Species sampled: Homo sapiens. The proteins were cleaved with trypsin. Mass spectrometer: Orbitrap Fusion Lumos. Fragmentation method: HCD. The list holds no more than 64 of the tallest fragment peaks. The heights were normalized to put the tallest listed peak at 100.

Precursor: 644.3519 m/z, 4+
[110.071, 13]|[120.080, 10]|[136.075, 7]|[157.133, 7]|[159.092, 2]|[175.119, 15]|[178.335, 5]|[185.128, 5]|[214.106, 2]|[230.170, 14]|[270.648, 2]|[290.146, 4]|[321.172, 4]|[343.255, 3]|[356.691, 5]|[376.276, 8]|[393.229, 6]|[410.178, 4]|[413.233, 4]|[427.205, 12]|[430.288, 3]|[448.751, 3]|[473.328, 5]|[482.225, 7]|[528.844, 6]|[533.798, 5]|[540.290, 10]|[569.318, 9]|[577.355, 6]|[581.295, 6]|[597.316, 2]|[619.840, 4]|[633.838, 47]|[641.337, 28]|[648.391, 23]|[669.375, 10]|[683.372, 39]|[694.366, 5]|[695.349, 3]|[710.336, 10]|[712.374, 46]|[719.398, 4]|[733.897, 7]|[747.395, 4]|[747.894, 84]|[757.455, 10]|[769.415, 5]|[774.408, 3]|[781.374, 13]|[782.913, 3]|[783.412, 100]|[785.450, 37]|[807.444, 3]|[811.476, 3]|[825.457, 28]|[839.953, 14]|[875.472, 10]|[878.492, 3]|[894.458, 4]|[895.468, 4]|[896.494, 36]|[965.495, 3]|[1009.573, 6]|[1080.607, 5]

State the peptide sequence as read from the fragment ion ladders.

Converting the precursor at m/z 644.3519 (4+) to neutral mass gives 2573.378 Da.

We read the y series from the C-terminus, starting from water plus a proton (19.018):
y1 175.119: +156.101 = R
y2 290.146: +115.027 = D
y3 427.205: +137.059 = H
y4 540.290: +113.085 = L/I
y5 641.337: +101.047 = T
y6 712.374: +71.037 = A
y7 825.457: +113.083 = L/I
y8 896.494: +71.037 = A
y9 1009.573: +113.079 = L/I
y10 1080.607: +71.034 = A
Difference between MH+ and the last y ion: 1493.78 = residues left unassigned

b ions read from the N-terminal end; the starting point is a proton (1.007):
b1 343.255: +342.248 = L/I with the terminal +229.16
b2 430.288: +87.033 = S
b3 577.355: +147.067 = F
b4 648.391: +71.036 = A
b5 785.450: +137.059 = H

Between the cleavages of b 785.450 and y 1080.607, by the precursor mass: 709.34 = residues left unassigned

Result: (+229.16)-LSFAH[709.34]ALALATLHDR, incomplete where a mass is shown. Mass does not tell L from I, so L stands for either.

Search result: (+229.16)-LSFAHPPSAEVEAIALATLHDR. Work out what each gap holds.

The gap of 709.34 is PPSAEVE, calculated 709.328.
Whole peptide: calculated 2573.380 Da, measured 2573.378.

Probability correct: 0.99
What each peak is: 175.119 is y(1); 290.146 is y(2); 427.205 is y(3); 214.106 is y(3)^2+; 540.290 is y(4); 270.648 is y(4)^2+; 641.337 is y(5); 321.172 is y(5)^2+; 712.374 is y(6); 356.691 is y(6)^2+; 825.457 is y(7); 413.233 is y(7)^2+; 896.494 is y(8); 448.751 is y(8)^2+; 1009.573 is y(9); 1080.607 is y(10); 895.468 is y(17)^2+; 597.316 is y(17)^3+; 343.255 is b(1); 430.288 is b(2); 577.355 is b(3); 648.391 is b(4); 785.450 is b(5); 393.229 is b(5)^2+; 533.798 is b(8)^2+; 569.318 is b(9)^2+; 633.838 is b(10)^2+; 683.372 is b(11)^2+; 747.894 is b(12)^2+; 783.412 is b(13)^2+; 839.953 is b(14)^2+; 875.472 is b(15)^2+; 410.178 is y(3)-NH3; 694.366 is y(6)-H2O; 695.349 is y(6)-NH3; 807.444 is y(7)-H2O; 878.492 is y(8)-H2O; 774.408 is b(13)-H2O^2+; 757.455 is a(5); 157.133 is internal-AI-CO; 185.128 is internal-AI; 482.225 is internal-PPSAE; 581.295 is internal-PPSAEV; 110.071 is H immonium; 120.080 is F immonium; 230.170 is cleaved tag